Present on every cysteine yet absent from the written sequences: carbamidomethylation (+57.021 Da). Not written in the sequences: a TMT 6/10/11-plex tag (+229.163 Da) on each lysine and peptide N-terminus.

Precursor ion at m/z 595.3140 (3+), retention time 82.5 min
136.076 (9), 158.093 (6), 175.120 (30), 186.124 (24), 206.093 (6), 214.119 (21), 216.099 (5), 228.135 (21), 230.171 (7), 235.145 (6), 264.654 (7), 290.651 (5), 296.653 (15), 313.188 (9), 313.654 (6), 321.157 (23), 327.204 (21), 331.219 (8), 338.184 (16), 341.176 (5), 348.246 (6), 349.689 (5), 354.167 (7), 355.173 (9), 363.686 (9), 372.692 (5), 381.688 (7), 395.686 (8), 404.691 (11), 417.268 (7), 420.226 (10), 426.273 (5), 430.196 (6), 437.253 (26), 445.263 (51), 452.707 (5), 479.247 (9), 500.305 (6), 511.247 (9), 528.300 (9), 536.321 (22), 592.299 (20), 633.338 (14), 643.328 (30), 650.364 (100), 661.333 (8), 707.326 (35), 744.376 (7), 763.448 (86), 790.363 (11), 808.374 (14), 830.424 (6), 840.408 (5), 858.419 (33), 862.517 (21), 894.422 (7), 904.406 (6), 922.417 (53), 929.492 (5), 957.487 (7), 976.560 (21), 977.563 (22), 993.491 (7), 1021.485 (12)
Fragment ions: 175.120: y1, 338.184: y2, 437.253: y3, 536.321: y4, 650.364: y5, 763.448: y6, 862.517: y7, 976.560: y8, 331.219: b1, 445.263: b2, 592.299: b3, 707.326: b4, 808.374: b5, 922.417: b6, 1021.485: b7, 158.093: y1-NH3, 321.157: y2-NH3, 420.226: y3-NH3, 633.338: y5-NH3, 661.333: y11-H2O++, 528.300: b3-CH4SO, 643.328: b4-CH4SO, 744.376: b5-CH4SO, 790.363: b5-H2O, 858.419: b6-CH4SO, 904.406: b6-H2O, 957.487: b7-CH4SO, 417.268: a2, 894.422: a6, 993.491: a7, 186.124: internal NV-CO, 214.119: internal NV, 216.099: internal TN, 228.135: internal IN, 313.188: internal NVV, 327.204: internal NVI, 426.273: internal VINV, 430.196: internal DTNV, 136.076: Imm-Y, 230.171: whole tag, 977.563: y8 isotope
Best candidate: TNM[+15.9949]DTNVINVVYR (near certain, 99%)
Modified residues: oxidation on M3
Molecular formula: C73[13C]4H127N20[15N]O25S
Theoretical neutral mass: 1782.9137 Da
Precursor mass error: +3.6 ppm
Share of listed intensity explained: 84%
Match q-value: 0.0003
Order not fixed by the main ion series: none

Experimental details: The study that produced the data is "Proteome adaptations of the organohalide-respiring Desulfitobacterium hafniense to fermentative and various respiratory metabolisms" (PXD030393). Biological source: Desulfitobacterium hafniense DCB-2. Sample conditions: strain: DCB-2; material: cells; extract: OFF-Gel peptide fraction; fraction: 04. The sample was digested using trypsin. Mass spectrometer Orbitrap Fusion Lumos, fragmentation HCD.